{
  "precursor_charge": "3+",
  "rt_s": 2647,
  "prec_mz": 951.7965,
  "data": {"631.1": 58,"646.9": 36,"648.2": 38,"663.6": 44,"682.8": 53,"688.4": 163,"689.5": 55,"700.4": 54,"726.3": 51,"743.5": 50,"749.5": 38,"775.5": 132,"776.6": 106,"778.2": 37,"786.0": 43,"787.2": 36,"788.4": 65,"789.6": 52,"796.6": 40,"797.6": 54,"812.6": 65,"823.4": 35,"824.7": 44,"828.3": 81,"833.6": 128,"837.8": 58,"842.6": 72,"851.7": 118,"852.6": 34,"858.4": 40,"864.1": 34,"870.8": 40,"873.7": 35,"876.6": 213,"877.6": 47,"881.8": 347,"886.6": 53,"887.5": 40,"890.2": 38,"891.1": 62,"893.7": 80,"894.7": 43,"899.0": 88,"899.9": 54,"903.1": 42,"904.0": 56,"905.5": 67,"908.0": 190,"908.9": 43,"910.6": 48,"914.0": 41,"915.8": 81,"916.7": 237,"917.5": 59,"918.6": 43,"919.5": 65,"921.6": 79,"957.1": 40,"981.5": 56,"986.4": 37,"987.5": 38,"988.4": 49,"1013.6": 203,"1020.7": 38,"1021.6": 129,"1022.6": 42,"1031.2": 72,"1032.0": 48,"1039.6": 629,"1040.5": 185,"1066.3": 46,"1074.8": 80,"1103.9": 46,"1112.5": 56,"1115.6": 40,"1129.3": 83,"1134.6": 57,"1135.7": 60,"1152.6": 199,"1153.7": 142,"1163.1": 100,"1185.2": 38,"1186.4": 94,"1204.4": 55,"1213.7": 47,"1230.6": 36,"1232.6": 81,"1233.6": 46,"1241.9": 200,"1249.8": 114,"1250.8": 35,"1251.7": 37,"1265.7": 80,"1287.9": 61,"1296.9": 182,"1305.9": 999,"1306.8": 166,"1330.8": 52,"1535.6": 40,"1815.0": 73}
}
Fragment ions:
| m/z | ion |
|---|---|
| 688.4 | y7+ |
| 775.5 | y8+ +S |
| 876.6 | y9+ +T |
| 1152.6 | y11+ +IY |
| 1265.7 | y12+ +L |
| 1013.6 | y18++ |
| 1185.2 | y21++ +SQK |
| 1249.8 | y22++ +E |
| 833.6 | y22+++ |
| 700.4 | b6+ |
| 851.7 | b14++ |
| 1241.9 | b22++ |
| 1305.9 | b23++ +Q |
| 1232.6 | b22-H2O++ |
| 1296.9 | b23-H2O++ |
| 899.0 | b15-H2O++ or y16-H2O++ |
| 908.0 | y16++ or b15++ |
| 1021.6 | b9-H2O+ or y10-H2O+ |
| 1039.6 | y10+ or b9+ |
| 689.5 | y7+ 13C |
| 877.6 | y9+ 13C |
| 1153.7 | y11+ 13C |
Candidate: EIIESQKPNQC(+57.02)C(+57.02)TLIYTSGTTGQPK
How sure: confident, 99%
Modifications: carbamidomethylation on C11 and carbamidomethylation on C12
Theoretical neutral mass: 2852.3684 Da
Precursor error: -0.3 ppm
Explained intensity: 46%
Bond coverage: 11 of 24
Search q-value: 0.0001
Protein match: Long-chain-fatty-acid--CoA ligase ACSBG2 (ACSBG2, Q5ZKR7)
Residues: 265-289
Order not fixed by the main ion series: E1-I3, S5-Q6, P8-T13, I15-Y16, G19-G22, P24-K25

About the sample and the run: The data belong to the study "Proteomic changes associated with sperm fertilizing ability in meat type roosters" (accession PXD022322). The biological source of the sample is Gallus gallus. Proteolytic enzyme: trypsin. Run on LTQ Orbitrap Velos. Fragment tolerance: 0.5 m/z.